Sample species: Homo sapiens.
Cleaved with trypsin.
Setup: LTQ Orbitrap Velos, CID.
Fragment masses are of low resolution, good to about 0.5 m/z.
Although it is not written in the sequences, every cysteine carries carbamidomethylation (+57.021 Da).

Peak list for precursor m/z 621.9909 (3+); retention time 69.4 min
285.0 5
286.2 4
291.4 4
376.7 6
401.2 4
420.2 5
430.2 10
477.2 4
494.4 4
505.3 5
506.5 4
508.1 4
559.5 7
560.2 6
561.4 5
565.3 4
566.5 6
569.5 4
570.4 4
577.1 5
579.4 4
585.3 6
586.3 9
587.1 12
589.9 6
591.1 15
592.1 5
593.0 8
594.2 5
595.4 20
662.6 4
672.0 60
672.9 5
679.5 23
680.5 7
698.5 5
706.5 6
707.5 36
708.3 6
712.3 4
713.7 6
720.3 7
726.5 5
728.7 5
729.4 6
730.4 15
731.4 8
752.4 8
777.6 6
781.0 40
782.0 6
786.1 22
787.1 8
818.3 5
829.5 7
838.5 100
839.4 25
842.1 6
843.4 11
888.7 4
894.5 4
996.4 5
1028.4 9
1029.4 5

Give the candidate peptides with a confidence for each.
#1 STDFAPIK(+8)EDFGQEK(+8)K(+8) | 0.99

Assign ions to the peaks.
y2+ (291.4) | y3+ (420.2) | y11++ (672.0) | y12++ (707.5) | y6+ (752.4) | y13++ (781.0) | y14++ (838.5) | y8+ (996.4)

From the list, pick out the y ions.
y2, y3, y6, y8, y11, y12, y13 and y14.

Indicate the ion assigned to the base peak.
m/z 838.5, ion y14++, the last 14 residues (DFAPIKEDFGQEKK), charge 2+.

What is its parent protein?
Microtubule-associated protein 1B (MAP1B, P46821), residues 1462 to 1477.